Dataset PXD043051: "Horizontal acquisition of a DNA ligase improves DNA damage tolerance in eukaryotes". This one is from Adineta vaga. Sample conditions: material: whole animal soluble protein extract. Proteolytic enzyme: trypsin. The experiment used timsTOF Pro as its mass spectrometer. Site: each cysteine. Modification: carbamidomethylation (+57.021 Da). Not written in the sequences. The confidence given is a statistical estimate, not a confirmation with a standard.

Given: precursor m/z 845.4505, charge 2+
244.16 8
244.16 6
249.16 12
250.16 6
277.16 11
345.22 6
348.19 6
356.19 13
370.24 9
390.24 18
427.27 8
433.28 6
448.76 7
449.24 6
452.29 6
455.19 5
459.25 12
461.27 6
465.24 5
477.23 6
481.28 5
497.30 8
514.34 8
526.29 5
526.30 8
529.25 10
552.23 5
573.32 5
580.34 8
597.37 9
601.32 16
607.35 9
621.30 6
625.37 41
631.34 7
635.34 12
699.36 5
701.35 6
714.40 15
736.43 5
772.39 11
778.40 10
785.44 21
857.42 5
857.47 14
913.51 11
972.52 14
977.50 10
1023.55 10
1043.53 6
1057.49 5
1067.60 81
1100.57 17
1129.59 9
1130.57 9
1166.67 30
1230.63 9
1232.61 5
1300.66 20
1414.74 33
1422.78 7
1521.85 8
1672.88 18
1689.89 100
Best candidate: YLLAEGASLHIYDPK
Probability: 50%
Not ruled out: YLIAEGASLHIYDPK (prob. 50%)
Ion assignments (best match):
244.16  y2
249.16  a2
277.16  b2
390.24  b3
433.28  a4
461.27  b4
635.34  y5
772.39  y6
972.52  y8
1100.57  y10
1300.66  y12
1689.89  prec